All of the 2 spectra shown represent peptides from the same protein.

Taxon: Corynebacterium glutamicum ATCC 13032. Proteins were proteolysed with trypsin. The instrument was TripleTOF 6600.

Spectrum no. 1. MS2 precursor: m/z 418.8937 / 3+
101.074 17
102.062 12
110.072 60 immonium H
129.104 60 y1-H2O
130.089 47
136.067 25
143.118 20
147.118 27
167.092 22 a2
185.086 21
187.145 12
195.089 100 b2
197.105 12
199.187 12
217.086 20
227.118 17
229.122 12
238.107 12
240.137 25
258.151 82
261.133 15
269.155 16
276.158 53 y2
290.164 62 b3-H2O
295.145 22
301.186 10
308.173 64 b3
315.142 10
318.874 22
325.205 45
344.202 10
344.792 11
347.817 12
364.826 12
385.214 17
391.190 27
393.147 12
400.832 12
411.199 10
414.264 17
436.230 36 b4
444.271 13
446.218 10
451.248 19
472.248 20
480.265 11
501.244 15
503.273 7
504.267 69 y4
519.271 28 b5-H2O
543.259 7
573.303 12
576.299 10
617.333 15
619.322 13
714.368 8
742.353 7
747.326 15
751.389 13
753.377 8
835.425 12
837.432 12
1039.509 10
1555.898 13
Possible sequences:
* HGLQTTILDEK - 99%

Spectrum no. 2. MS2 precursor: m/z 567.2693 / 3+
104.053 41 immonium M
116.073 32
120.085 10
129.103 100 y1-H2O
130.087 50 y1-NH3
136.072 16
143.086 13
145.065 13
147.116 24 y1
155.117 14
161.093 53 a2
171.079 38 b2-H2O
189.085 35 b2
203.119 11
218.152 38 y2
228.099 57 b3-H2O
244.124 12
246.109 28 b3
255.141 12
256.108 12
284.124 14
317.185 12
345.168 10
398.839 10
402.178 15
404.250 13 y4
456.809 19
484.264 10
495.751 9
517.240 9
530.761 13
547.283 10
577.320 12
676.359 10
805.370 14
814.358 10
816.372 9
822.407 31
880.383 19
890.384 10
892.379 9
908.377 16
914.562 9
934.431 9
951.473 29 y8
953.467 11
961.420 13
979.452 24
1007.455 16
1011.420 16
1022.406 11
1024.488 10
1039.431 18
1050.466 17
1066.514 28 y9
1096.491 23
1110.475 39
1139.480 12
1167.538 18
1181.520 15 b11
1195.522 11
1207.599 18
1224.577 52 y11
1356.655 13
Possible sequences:
* TSGVMGTDEFRDSVAK - 99%

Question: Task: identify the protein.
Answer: Probable cytosol aminopeptidase (pepA, Q8NNJ4).

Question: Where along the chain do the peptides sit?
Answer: HGLQTTILDEK (213-223), TSGVMGTDEFRDSVAK (387-402).

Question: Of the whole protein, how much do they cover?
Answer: The peptides cover 27 of the 500 residues, i.e. 5%.